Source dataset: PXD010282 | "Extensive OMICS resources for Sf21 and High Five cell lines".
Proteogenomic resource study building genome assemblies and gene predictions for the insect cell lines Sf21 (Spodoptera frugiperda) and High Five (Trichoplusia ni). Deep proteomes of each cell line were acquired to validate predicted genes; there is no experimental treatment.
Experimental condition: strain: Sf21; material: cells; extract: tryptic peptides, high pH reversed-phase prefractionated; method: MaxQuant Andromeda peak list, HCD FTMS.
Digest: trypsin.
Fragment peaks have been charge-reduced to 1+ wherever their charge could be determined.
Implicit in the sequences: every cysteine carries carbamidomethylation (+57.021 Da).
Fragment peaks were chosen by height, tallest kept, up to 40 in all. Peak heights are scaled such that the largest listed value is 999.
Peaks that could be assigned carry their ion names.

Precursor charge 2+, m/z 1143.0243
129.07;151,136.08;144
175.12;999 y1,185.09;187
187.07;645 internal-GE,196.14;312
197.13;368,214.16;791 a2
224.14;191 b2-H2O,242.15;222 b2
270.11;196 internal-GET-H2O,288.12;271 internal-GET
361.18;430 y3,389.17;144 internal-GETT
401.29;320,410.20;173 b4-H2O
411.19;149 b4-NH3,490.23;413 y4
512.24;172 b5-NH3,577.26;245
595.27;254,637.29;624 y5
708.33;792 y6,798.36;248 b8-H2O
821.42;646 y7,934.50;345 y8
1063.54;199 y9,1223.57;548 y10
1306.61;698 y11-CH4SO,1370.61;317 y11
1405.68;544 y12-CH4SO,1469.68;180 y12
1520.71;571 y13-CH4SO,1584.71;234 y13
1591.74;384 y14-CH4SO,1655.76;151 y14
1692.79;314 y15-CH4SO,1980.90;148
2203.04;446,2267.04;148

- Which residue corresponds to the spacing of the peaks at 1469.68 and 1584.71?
  The match is aspartate (D): gap 115.03, residue mass 115.03.

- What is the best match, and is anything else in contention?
  1) QIGETTADVM[Oxidation]CEILAFEADR: very strong

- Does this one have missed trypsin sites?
  No.

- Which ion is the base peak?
  m/z 175.12 is assigned as y1, that is, the last residue (R), charge 1+.